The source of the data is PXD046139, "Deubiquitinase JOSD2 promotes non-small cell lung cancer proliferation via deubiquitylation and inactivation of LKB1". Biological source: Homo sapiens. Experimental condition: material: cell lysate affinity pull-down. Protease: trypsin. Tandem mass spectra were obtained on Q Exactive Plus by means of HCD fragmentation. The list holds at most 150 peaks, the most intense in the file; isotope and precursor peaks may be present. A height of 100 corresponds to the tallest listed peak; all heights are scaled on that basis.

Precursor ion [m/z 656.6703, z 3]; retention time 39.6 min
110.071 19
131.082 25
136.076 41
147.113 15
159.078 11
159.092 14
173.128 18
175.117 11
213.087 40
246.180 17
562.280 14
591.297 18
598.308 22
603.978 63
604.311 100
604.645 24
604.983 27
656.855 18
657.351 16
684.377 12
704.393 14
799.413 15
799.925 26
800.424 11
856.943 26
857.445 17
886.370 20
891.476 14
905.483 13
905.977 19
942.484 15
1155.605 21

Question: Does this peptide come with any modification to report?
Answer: Yes; deamidation on N14.

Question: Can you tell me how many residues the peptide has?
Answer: The peptide is 18 residues long.

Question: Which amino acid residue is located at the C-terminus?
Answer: Lysine (K).

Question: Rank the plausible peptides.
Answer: SAPDTELVNVTHLN[+0.9840]TEVK
Conf.: 95%

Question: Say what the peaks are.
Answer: 147.113 [y1], 246.180 [y2], 591.297 [y5], 704.393 [y6], 942.484 [y8], 1155.605 [y10], 684.377 [y12++], 799.413 [y14++], 856.943 [y15++], 905.483 [y16++], 603.978 [y16+++], 159.078 [b2], 131.082 [a2], 110.071 [Imm-H], 604.311 [y16+++ isotope], 604.645 [y16+++ 2nd isotope], 604.983 [y16+++ 3rd isotope], 857.445 [y15++ isotope], 905.977 [y16++ isotope]